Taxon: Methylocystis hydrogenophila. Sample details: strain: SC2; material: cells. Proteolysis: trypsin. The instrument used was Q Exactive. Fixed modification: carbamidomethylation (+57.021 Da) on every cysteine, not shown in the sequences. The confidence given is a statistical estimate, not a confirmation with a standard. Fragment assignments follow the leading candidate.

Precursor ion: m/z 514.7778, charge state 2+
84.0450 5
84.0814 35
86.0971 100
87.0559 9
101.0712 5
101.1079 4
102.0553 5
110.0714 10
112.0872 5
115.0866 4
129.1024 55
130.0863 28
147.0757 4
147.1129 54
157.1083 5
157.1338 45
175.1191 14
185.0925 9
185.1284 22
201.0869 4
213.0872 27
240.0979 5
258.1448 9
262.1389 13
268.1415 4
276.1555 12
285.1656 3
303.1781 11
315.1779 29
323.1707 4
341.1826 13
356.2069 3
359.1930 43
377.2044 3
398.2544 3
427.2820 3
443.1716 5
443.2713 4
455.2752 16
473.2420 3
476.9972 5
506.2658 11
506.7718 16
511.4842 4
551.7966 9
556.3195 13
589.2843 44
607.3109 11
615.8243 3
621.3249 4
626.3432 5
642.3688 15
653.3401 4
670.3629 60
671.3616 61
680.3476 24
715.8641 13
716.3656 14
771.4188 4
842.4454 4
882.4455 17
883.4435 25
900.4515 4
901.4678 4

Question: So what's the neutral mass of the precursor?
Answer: It is 1027.541 Da, since (m/z − 1.00728) × 2 gives that value.

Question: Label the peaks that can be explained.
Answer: 147.1129 y1; 262.1389 y2; 359.1930 y3; 473.2420 y4; 285.1656 b2; 356.2069 b3; 455.2752 b4; 556.3195 b5; 670.3629 b6; 882.4455 b8; 129.1024 y1-H2O; 130.0863 y1-NH3; 341.1826 y3-H2O; 268.1415 b2-NH3; 653.3401 b6-NH3; 642.3688 a6; 506.2658 prec-NH3++; 84.0450 Imm-Q-NH3; 84.0814 Imm-K-NH3; 87.0559 Imm-N; 101.0712 Imm-Q; 101.1079 Imm-K; 112.0872 Imm-R-NH3

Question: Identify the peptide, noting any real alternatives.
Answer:
* RQAVTNPDK (99%)

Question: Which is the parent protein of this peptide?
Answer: Chaperone protein DnaK (dnaK_1, A0A9W6GRY0, Methylocystis echinoides), residues 56 to 64 (not unique: other genes encoding it, 1).

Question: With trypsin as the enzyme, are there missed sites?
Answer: Yes, 1: after R1.